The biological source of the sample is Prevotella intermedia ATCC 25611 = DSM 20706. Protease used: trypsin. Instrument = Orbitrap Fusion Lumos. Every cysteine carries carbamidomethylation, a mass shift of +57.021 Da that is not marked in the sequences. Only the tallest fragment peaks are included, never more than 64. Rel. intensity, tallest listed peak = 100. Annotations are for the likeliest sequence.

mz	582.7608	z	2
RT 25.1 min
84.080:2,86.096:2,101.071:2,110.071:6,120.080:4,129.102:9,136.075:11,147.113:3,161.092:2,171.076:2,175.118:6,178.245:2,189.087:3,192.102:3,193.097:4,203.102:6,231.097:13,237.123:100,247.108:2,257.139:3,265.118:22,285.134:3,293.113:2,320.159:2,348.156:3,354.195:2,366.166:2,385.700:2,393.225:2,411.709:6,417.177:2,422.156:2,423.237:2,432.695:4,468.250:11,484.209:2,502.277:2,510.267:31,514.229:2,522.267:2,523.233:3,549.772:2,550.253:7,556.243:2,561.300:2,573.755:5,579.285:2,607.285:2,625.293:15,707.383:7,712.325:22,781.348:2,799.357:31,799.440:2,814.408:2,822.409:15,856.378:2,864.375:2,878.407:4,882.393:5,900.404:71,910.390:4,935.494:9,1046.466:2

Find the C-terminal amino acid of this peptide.
R, arginine.

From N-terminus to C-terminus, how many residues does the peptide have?
Its length is 10 residues.

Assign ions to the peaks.
120.08 [imm(F)], 136.08 [imm(Y)], 161.09 [internal TS-CO], 171.08 [internal TS-H2O], 175.12 [y1+], 189.09 [internal TS], 237.12 [a2+], 247.11 [b2-H2O+], 265.12 [b2+], 348.16 [b3-H2O+], 366.17 [b3+], 423.24 [y3+], 510.27 [y4+], 523.23 [y9-H2O++], 573.76 [p-H2O++], 607.29 [y5-H2O+], 625.29 [y5+], 712.33 [y6+], 781.35 [y7-H2O+], 799.36 [y7+], 882.39 [y8-H2O+], 900.40 [y8+]

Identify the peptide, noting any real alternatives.
TYTSSDSFTR (near certain)

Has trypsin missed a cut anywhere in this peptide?
None present.